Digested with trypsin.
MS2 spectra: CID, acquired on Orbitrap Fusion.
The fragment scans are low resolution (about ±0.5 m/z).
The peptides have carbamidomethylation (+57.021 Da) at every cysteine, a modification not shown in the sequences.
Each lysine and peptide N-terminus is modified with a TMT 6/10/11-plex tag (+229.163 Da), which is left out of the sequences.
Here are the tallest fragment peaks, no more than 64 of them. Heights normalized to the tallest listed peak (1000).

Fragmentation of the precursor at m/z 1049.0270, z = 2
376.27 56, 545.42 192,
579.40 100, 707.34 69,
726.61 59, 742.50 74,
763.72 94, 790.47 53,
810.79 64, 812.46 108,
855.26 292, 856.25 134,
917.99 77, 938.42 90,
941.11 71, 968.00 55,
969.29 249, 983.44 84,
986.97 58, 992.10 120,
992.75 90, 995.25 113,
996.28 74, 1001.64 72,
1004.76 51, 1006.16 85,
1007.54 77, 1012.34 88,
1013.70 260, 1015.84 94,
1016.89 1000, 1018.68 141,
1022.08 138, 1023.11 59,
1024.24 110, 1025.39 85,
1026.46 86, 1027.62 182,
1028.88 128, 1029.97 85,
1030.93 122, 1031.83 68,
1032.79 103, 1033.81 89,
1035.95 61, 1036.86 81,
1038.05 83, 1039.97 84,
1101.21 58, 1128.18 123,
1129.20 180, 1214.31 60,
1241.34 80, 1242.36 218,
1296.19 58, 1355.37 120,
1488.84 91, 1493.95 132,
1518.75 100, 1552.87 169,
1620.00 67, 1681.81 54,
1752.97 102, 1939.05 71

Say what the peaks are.
855.26: y7 | 1128.18: y9 +CL | 1241.34: y10 +L | 1355.37: y11 +N | 1518.75: y12 +Y | 1681.81: y13 +Y | 969.29: b6 | 1129.20: b7 +C | 1242.36: b8 +L | 812.46: b11^2+ +PQR | 917.99: b13^2+ +PN | 983.44: b14^2+ +M | 1101.21: a7 | 1214.31: a8 | 1039.97: precursor-H2O^2+

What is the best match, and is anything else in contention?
{"DAYYNLCLPQRPNMI": "99%"}

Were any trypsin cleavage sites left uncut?
No missed cleavages.

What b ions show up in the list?
b6, b7, b8, b11, b13 and b14.

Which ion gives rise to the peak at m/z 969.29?
Ion b6 is the peak at m/z 969.29: the first 6 residues (DAYYNL), charge 1+.